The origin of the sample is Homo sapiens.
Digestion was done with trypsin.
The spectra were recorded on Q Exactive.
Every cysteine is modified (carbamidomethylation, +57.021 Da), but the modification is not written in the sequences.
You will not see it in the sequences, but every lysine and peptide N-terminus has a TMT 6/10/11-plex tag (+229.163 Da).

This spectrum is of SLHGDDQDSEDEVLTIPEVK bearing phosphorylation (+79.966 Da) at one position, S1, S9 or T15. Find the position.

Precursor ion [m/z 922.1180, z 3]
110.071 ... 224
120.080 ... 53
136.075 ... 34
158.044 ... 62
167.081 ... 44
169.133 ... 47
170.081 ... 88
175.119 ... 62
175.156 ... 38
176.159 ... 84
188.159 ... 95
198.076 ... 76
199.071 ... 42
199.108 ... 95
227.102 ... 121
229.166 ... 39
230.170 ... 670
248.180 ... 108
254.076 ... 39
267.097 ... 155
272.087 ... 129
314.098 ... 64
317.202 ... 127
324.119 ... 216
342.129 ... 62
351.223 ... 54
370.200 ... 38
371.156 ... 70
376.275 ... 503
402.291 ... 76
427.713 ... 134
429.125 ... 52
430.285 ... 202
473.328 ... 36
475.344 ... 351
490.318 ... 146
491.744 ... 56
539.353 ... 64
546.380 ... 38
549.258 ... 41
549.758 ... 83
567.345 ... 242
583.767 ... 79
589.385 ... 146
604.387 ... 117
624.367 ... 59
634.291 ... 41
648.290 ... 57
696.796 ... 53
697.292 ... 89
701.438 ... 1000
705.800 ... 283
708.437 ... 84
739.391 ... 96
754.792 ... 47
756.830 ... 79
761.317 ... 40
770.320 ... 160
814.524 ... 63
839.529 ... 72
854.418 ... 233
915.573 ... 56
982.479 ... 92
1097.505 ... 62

The modified site is S9, giving SLHGDDQDS[Phospho]EDEVLTIPEVK. The ions b11++ at 754.792 and y6 at 915.573 fit S9 and not T15. A modification at S9 accounts for b2 at 430.285, b3 at 567.345 and b6 at 854.418, whereas one at S1 does not.

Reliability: very strong
Fragment assignments:
110.071	H immonium
199.108	int. PE-CO
227.102	int. PE
230.170	whole tag
317.202	b1
351.223	y4++
370.200	b5++
376.275	y1
402.291	a2
427.713	b6++
430.285	b2
475.344	y2
491.744	b7++
539.353	a3
549.258	b8++
567.345	b3
583.767	b9-H3PO4++
604.387	y3
624.367	b4
648.290	b10-H3PO4++
701.438	y4
705.800	b11-H3PO4++
739.391	b5
754.792	b11++
770.320	b12-H3PO4++
814.524	y5
854.418	b6
915.573	y6
982.479	b7
1097.505	b8